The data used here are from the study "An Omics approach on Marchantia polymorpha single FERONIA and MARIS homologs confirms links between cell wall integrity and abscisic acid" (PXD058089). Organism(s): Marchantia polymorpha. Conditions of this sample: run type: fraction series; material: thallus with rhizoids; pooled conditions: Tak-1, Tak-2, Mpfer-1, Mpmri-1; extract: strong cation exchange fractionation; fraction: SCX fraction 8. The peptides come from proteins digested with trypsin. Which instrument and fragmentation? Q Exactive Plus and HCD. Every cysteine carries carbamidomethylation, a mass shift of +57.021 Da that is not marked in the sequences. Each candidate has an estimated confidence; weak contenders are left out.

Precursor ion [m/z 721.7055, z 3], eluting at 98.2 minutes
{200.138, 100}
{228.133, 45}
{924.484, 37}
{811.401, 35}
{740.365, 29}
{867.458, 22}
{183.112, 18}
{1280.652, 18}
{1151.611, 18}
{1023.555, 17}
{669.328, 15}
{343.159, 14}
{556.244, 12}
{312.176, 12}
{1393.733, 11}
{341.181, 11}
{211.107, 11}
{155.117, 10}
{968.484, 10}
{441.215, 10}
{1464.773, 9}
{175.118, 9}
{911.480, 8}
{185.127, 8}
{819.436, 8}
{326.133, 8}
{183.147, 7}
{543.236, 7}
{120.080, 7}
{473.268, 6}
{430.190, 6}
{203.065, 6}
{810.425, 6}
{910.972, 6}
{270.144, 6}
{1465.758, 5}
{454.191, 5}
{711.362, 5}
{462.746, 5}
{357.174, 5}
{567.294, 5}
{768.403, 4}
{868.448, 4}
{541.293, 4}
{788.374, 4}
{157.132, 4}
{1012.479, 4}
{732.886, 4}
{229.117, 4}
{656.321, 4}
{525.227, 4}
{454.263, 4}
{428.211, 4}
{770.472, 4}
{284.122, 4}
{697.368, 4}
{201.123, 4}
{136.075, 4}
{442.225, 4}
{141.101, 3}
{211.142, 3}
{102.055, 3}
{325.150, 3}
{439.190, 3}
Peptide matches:
* NLDSPTAALEQVLAALDEHR, firm, 99%
PTMs: none; Molecular formula: C92H151N27O33; Monoisotopic mass: 2162.0968 Da; Precursor error: -1.0 ppm; Backbone bonds with an ion: 17 of 19; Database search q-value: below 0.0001
Annotation:
imm. E: 102.055
int. AL-CO: 157.132
y1: 175.118
int. AL: 185.127
a2: 200.138
int. LD-CO: 201.123
int. DS: 203.065
b2-NH3: 211.107
b2: 228.133
int. LD: 229.117
int. PTA: 270.144
y2: 312.176
b3-H2O: 325.150
b3-NH3: 326.133
int. PTAA: 341.181
b3: 343.159
int. EQV: 357.174
b4: 430.190
y3: 441.215
int. ALEQ: 442.225
int. PTAAL: 454.263
y8 2+: 462.746
y4: 556.244
y5: 669.328
y12 2+: 697.368
y13 2+: 732.886
y6: 740.365
y14 2+: 768.403
y15-NH3 2+: 810.425
y7: 811.401
y16 2+: 867.458
y17 2+: 910.972
y17 2+ isotope: 911.480
y8: 924.484
y18 2+: 968.484
b10: 1012.479
y9: 1023.555
y10: 1151.611
y11: 1280.652
y12: 1393.733
y13: 1464.773